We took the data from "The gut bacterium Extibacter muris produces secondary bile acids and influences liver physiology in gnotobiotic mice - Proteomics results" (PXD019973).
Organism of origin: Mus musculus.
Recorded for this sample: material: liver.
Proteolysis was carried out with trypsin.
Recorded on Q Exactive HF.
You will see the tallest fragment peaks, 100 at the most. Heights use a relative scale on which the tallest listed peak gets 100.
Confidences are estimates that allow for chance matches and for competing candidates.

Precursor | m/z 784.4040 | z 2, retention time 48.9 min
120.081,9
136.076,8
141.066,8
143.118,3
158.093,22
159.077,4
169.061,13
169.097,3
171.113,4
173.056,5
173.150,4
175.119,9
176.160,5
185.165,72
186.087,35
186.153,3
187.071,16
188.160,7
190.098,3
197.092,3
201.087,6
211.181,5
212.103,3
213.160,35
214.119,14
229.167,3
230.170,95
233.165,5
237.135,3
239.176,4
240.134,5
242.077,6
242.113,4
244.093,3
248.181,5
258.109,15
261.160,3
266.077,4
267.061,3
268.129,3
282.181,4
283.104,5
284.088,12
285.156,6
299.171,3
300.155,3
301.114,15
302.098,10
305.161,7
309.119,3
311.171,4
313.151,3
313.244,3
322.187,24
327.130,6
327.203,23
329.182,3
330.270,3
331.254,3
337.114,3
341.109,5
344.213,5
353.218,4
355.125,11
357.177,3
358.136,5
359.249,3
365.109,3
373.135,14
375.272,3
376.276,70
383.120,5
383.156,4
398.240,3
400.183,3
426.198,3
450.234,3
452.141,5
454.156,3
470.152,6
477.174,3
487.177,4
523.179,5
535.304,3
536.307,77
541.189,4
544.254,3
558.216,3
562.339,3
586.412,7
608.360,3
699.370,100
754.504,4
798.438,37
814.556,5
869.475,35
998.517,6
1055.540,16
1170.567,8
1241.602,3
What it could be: {"LVNADGEAVYC(+57.02)K(+229.16)": "99%"}
Chemical formula: C65[13C]4H111N16[15N]O22S
Theoretical neutral mass: 1566.7915 Da
Error: +1.3 ppm
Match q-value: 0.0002
Protein's organism: Mus musculus
Interpreted peaks: 376.276 -> y1, 536.307 -> y2, 699.370 -> y3, 798.438 -> y4, 869.475 -> y5, 998.517 -> y6, 1055.540 -> y7, 1170.567 -> y8, 1241.602 -> y9, 213.160 -> b2, 327.203 -> b3, 398.240 -> b4, 359.249 -> y1-NH3, 185.165 -> a2, 143.118 -> internal AV-CO, 158.093 -> internal NA-CO, 159.077 -> internal AD-CO, 171.113 -> internal AV, 173.056 -> internal DG, 186.087 -> internal NA, 187.071 -> internal AD, 201.087 -> internal EA, 214.119 -> internal VN, 244.093 -> internal ADG, 258.109 -> internal GEA, 284.088 -> internal DGE-H2O, 285.156 -> internal VNA, 300.155 -> internal EAV, 301.114 -> internal NAD, 302.098 -> internal DGE, 357.177 -> internal GEAV, 358.136 -> internal NADG, 373.135 -> internal ADGE, 400.183 -> internal VNAD, 136.076 -> imm. Y, 230.170 -> tag ion